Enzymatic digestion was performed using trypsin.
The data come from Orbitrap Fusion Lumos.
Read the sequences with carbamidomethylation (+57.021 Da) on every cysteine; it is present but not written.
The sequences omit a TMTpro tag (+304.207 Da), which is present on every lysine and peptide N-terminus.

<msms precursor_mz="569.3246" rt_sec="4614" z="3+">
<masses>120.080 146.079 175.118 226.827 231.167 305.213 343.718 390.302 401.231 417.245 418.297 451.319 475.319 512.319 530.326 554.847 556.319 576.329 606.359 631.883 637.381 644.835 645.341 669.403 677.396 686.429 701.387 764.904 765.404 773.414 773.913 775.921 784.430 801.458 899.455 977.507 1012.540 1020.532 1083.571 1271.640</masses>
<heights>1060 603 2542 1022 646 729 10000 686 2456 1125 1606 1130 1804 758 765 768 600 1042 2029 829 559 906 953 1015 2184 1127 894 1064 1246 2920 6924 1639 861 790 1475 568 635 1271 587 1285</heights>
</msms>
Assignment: IGMAIDDLRLER, 99%
Mods: only the fixed ones
Chemical formula: C67[13C]7H129N19[15N]2O22S
Monoisotopic mass: 1704.9517 Da
Backbone bonds with an ion: 8 of 11
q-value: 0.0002
Measured neutral mass: 1704.952 Da
Order taken from the database: I5-D6, L8-R9, L10-E11
Marked peaks: y1 (175.118), cleaved tag (305.213), y5^2 (343.718), a1 (390.302), y6^2 (401.231), y3 (417.245), b1 (418.297), b2 (475.319), int. LRLE (512.319), y4-17 (556.319), b3 (606.359), y11^2 (644.835), y11^2 13C (645.341), y5-17 (669.403), b4 (677.396), y5 (686.429), y6-17 (784.430), y6 (801.458), y7-17 (899.455), y8-17 (1012.540), b7 (1020.532), y9-17 (1083.571), y11-17 (1271.640)